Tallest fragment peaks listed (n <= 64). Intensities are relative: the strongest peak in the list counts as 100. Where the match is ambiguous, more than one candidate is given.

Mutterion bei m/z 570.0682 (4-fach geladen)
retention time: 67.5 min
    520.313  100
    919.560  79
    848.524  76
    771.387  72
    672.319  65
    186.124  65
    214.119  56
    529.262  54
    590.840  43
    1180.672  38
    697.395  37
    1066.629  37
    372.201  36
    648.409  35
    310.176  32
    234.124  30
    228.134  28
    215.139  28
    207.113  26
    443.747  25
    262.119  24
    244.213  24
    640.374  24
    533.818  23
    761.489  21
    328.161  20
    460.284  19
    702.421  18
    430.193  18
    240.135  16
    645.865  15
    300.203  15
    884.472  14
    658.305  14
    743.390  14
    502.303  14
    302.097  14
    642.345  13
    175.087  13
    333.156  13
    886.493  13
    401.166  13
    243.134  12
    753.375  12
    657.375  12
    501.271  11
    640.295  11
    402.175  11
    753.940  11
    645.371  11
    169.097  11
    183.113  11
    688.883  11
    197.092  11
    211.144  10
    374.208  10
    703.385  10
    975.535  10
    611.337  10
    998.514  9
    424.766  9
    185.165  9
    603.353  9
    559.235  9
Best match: IEKDGEVLNVNFASIKPLYK, confident
Mods: none | Elemental formula: C105H169N25O31 | Calculated mass: 2276.2416 Da | Backbone bonds with an ion: 13 of 19 | Species: Entamoeba histolytica | Precursor neutral mass: 2276.244 Da
Fragment ions:
- internal NV-28, 186.124
- internal PL, 211.144
- internal NV, 214.119
- a2, 215.139
- internal LN, 228.134
- internal NF-28, 234.124
- b2, 243.134
- internal NF, 262.119
- internal DGE, 302.097
- y2, 310.176
- internal NVN, 328.161
- internal NFA, 333.156
- internal PLY, 374.208
- internal DGEV, 401.166
- y7(2+), 424.766
- internal EKDG, 430.193
- y8(2+), 460.284
- y4-18, 502.303
- y4, 520.313
- y9(2+), 533.818
- y10(2+), 590.840
- y11(2+), 640.374
- y5, 648.409
- b6, 672.319
- y12-17(2+), 688.883
- y12(2+), 697.395
- a7, 743.390
- b7-18, 753.375
- y13(2+), 753.940
- y6, 761.489
- b7, 771.387
- y7, 848.524
- b8, 884.472
- y8, 919.560
- b18-18(2+), 975.535
- b9, 998.514
- y9, 1066.629
- y10, 1180.672

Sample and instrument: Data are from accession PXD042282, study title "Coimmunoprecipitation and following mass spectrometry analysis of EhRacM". The biological material was derived from Entamoeba histolytica HM-1:IMSS. Recorded for this sample: strain: HM-1:IMSS; material: trophozoites; genotype: HA-EhRacM overexpression; treatment: DSP crosslinking; medium: BIS medium; extract: anti-HA co-immunoprecipitation eluate. Proteins were subjected to digestion with trypsin. Data acquired on Orbitrap Fusion Lumos.